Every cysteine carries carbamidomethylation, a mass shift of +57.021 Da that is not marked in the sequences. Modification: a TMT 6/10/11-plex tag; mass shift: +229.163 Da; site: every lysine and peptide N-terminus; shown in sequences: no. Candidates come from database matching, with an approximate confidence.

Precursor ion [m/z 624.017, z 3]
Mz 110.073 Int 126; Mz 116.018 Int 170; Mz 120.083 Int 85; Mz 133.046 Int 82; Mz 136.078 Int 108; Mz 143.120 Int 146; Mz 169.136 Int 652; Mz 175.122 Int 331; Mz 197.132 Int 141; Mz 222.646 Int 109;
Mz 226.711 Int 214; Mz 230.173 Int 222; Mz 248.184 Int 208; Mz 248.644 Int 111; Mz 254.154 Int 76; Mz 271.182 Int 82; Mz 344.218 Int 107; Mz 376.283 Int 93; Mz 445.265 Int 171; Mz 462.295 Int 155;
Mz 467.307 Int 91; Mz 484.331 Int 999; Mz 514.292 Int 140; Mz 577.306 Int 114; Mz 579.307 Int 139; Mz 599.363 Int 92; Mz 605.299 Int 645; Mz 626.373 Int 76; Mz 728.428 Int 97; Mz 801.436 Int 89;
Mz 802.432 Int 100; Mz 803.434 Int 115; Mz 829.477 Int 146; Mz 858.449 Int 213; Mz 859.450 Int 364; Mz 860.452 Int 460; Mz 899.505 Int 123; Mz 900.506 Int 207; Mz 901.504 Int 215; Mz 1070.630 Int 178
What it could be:
1) NTCPVGIATQDPVLR, probability 0.99
Mods: only the fixed ones
Elemental formula: C77[13C]4H137N22[15N]O25S
Monoisotopic mass: 1868.9981 Da
Share of listed intensity explained: 43%
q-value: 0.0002
Precursor neutral mass: 1869.029 Da
Order not shown by the fragments: P4-V5, A8-Q10, P12-L14
Assigned peaks: y1 (175.122) | y4 (484.331) | y5 (599.363) | y8 (899.505) | b1 (344.218) | b2 (445.265) | b3 (605.299) | b5 (801.436) | b6 (858.449) | y2-NH3 (271.182) | y4-NH3 (467.307) | a3 (577.306) | int(PVG) (254.154) | immonium C(cam) (133.046) | whole tag (230.173)

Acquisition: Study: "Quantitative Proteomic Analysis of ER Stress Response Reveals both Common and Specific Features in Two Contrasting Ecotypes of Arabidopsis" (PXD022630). The sample under study is from Arabidopsis thaliana. Conditions of this sample: material: whole seedlings. Proteins were proteolysed with trypsin. Spectra were recorded on Q Exactive using HCD fragmentation.